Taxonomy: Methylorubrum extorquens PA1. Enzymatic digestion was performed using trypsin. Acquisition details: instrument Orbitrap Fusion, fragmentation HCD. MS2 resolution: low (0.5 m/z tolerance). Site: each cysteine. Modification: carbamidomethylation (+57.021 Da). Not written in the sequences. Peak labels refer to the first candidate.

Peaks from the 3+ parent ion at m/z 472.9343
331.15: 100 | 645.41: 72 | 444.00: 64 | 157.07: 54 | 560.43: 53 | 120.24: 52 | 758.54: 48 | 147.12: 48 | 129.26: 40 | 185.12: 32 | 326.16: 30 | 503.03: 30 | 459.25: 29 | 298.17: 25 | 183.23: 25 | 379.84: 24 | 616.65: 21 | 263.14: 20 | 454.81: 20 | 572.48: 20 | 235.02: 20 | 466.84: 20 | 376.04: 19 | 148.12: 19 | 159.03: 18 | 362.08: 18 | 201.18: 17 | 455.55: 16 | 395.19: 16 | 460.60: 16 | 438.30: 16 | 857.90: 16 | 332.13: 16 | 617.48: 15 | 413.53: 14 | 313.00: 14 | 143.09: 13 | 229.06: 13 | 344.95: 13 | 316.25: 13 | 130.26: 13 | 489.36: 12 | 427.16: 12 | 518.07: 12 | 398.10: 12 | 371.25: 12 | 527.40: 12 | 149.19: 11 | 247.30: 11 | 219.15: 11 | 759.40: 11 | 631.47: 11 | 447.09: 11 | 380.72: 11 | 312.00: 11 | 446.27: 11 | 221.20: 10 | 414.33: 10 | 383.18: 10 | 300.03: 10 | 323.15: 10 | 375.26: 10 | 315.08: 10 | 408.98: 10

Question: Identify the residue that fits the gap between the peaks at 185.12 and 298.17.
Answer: Here the gap is 113.05, a match for leucine or isoleucine (L/I) with its residue mass of 113.08.

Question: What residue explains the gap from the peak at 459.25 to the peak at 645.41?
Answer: The gap is 186.16, which matches tryptophan (W), residue mass 186.08.

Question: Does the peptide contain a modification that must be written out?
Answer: Modifications to report: none.

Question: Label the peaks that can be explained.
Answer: y1 +K (147.12); y3 +PS (331.15); y4 +K (459.25); y5 +W (645.41); y6 +L (758.54); y6++ (379.84); y8++ +FV (503.03); y9++ +D (560.43); y11+++ +PL (444.00); b2 +SP (185.12); b3 +L (298.17); b4-H2O (395.19); a2 (157.07); Imm-F (120.24); Imm-W (159.03); y6 isotope (759.40)

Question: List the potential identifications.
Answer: SPLDFVLWKPSK
P(correct): 0.99

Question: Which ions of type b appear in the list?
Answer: b2 and b3.

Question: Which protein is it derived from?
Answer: Cysteine--tRNA ligase (cysS, A0AAX3WHI1), residues 192 to 203.